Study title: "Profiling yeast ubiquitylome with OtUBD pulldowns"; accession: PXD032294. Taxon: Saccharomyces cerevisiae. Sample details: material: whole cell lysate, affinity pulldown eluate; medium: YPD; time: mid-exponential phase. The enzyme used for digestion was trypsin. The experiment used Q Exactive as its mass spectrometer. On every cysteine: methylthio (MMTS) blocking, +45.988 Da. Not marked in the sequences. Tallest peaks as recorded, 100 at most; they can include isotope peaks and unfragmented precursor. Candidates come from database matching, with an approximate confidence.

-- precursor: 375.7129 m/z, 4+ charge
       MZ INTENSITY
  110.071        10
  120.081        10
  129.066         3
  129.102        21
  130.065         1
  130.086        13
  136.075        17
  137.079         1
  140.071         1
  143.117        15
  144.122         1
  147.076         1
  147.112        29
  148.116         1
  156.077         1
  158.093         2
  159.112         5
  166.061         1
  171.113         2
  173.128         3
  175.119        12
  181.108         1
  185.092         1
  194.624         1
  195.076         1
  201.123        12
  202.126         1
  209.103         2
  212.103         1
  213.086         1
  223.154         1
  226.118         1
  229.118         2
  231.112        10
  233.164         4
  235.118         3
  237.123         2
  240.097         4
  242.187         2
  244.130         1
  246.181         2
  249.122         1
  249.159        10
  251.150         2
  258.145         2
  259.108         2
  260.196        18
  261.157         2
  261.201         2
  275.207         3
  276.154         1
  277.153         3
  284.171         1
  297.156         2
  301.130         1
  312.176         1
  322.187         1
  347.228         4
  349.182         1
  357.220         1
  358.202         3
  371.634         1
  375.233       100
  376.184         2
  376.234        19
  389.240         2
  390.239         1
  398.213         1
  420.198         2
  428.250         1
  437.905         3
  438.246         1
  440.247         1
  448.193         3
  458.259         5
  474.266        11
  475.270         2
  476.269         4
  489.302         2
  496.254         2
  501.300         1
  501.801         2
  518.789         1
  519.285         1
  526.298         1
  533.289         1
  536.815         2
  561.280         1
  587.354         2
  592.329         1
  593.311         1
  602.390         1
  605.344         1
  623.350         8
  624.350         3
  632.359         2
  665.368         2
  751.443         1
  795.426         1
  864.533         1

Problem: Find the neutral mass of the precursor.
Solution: A neutral mass of 1498.822 Da follows from (m/z − 1.00728) × 4.

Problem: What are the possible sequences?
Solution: AVEQAHLKPHLEK - 99%

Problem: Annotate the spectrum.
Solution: 110.071 Imm-H, 129.102 y1-H2O, 130.065 y2-NH3 2+, 130.086 y1-NH3, 143.117 a2, 144.122 a2 M+1, 147.112 y1, 148.116 y1 M+1, 171.113 b2, 251.150 y6 3+, 258.145 y2-H2O, 276.154 y2, 312.176 y5 2+, 322.187 internal AHL, 389.240 y3, 501.300 y8 2+, 526.298 y4, 536.815 y9 2+, 592.329 y10-NH3 2+, 605.344 y5-H2O, 623.350 y5, 624.350 y5 M+1, 665.368 y11 2+, 751.443 y6, 864.533 y7

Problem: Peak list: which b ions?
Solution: b2.